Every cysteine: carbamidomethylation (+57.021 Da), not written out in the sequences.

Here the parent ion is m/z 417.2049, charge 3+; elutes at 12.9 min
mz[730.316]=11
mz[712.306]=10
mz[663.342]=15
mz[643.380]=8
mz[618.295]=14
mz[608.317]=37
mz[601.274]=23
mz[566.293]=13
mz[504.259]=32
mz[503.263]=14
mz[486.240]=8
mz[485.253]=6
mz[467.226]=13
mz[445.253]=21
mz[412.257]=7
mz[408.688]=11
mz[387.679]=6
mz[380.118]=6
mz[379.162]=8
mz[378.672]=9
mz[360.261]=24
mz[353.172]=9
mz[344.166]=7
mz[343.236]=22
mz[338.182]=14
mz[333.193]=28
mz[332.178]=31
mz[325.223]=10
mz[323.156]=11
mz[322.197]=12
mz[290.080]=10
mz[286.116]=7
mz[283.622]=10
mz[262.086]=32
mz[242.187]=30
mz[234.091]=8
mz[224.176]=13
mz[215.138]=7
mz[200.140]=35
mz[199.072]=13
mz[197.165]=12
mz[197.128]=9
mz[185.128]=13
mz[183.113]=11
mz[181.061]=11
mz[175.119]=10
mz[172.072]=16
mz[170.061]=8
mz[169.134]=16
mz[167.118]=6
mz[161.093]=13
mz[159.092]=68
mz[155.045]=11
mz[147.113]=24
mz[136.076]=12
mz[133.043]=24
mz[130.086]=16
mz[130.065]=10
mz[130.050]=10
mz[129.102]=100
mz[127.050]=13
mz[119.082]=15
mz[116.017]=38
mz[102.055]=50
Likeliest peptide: KLTCENGNWK
Reliability: 99%
Mods: only the fixed ones
Calculated monoisotopic mass: 1248.5921 Da
Bonds covered: 7 of 9
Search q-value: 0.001
Species: Salmo salar
Observed mass: 1248.593 Da
Residues whose order the peaks leave open: K1-L2, G7-N8
Annotation:
mz[730.316]=11 (y6-NH3)
mz[712.306]=10 (none)
mz[663.342]=15 (none)
mz[643.380]=8 (none)
mz[618.295]=14 (y5)
mz[608.317]=37 (none)
mz[601.274]=23 (y5-NH3)
mz[566.293]=13 (none)
mz[504.259]=32 (y4)
mz[503.263]=14 (b4)
mz[486.240]=8 (b4-NH3)
mz[485.253]=6 (b4-H2O)
mz[467.226]=13 (none)
mz[445.253]=21 (none)
mz[412.257]=7 (none)
mz[408.688]=11 (none)
mz[387.679]=6 (none)
mz[380.118]=6 (none)
mz[379.162]=8 (none)
mz[378.672]=9 (none)
mz[360.261]=24 (none)
mz[353.172]=9 (none)
mz[344.166]=7 (none)
mz[343.236]=22 (b3)
mz[338.182]=14 (none)
mz[333.193]=28 (y2)
mz[332.178]=31 (none)
mz[325.223]=10 (b3-H2O)
mz[323.156]=11 (none)
mz[322.197]=12 (none)
mz[290.080]=10 (none)
mz[286.116]=7 (int NGN)
mz[283.622]=10 (none)
mz[262.086]=32 (none)
mz[242.187]=30 (b2)
mz[234.091]=8 (none)
mz[224.176]=13 (b2-H2O)
mz[215.138]=7 (none)
mz[200.140]=35 (none)
mz[199.072]=13 (none)
mz[197.165]=12 (none)
mz[197.128]=9 (none)
mz[185.128]=13 (none)
mz[183.113]=11 (none)
mz[181.061]=11 (none)
mz[175.119]=10 (none)
mz[172.072]=16 (none)
mz[170.061]=8 (none)
mz[169.134]=16 (none)
mz[167.118]=6 (none)
mz[161.093]=13 (none)
mz[159.092]=68 (imm W)
mz[155.045]=11 (none)
mz[147.113]=24 (y1)
mz[136.076]=12 (none)
mz[133.043]=24 (imm C(cam))
mz[130.086]=16 (y1-NH3)
mz[130.065]=10 (none)
mz[130.050]=10 (none)
mz[129.102]=100 (y1-H2O)
mz[127.050]=13 (none)
mz[119.082]=15 (none)
mz[116.017]=38 (none)
mz[102.055]=50 (imm E)

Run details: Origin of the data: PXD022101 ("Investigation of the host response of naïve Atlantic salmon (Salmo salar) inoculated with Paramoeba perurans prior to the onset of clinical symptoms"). Sampled organism(s): Salmo salar. The sample: material: blood serum. The protein sample was treated with trypsin for digestion. Acquisition details: instrument Q Exactive, fragmentation HCD.